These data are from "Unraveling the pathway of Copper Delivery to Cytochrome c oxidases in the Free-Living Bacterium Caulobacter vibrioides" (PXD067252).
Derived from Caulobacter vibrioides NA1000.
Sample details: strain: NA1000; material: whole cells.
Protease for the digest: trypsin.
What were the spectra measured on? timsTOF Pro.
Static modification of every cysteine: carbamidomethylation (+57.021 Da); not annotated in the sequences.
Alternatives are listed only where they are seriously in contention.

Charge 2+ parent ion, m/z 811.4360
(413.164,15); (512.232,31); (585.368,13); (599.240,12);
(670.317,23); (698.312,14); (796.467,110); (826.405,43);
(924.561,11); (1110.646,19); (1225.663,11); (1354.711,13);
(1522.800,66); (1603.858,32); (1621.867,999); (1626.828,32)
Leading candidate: VPAEDWKPNPVLTR
Probability correct: 0.99
Lower-ranked matches: nothing close
Elemental formula: C74H116N20O21
Error: -3.0 ppm
Backbone bonds with an ion: 7 of 13
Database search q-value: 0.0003
Organism: Caulobacter vibrioides
Neutral mass: 1620.857 Da
Peptide ends: one end was not made by the enzyme
Order not fixed by the main ion series: P2-A3, P8-N9, P10-R14
Assigned peaks: 585.368 y5+, 796.467 y7+, 924.561 y8+, 1110.646 y9+, 1225.663 y10+, 1354.711 y11+, 1522.800 y13+, 512.232 b5+, 698.312 b6+, 826.405 b7+, 670.317 a6+, 1621.867 p+, 413.164 int(PAED), 599.240 int(PAEDW)